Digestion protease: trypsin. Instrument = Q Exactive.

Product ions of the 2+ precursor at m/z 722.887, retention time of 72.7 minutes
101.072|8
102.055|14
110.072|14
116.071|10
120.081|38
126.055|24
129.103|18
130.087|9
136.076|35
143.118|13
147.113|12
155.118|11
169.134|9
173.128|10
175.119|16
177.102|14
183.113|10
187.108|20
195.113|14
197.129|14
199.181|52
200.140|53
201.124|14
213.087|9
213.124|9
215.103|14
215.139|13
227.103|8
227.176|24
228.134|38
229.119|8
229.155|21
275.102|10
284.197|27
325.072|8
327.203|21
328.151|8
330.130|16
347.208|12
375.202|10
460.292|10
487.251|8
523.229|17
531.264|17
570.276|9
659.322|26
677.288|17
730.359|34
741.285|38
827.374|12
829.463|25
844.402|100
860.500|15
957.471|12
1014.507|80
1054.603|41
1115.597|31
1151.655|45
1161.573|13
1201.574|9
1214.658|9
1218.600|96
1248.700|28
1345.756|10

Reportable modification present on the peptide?
Negative.

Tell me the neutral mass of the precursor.
By the relation M = (m/z − 1.00728) × 2, M is 1443.759 Da.

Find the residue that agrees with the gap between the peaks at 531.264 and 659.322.
The gap equals 128.058 and corresponds to glutamine (Q), which has a residue mass of 128.059.

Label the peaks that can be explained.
{"844.402": "y7", "1218.600": "y11", "1014.507": "y9", "200.140": "internal-IN-CO", "199.181": "a2", "228.134": "internal-IN", "120.081": "immonium F", "730.359": "y6", "284.197": "b3", "659.322": "y5", "227.176": "b2", "531.264": "y4", "175.119": "y1", "1161.573": "y10", "827.374": "y7-NH3", "375.202": "internal-LGFG", "1201.574": "y11-NH3", "101.072": "immonium Q"}

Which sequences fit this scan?
LLGFGINAQNNQR (99%)

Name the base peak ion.
The identity of the m/z 844.402 peak is y7: the last 7 residues (NAQNNQR), charge 1+.

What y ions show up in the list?
y1, y4, y5, y6, y7, y9, y10 and y11.

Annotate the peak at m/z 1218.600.
Peak m/z 1218.600 -> y11: the last 11 residues (GFGINAQNNQR), charge 1+.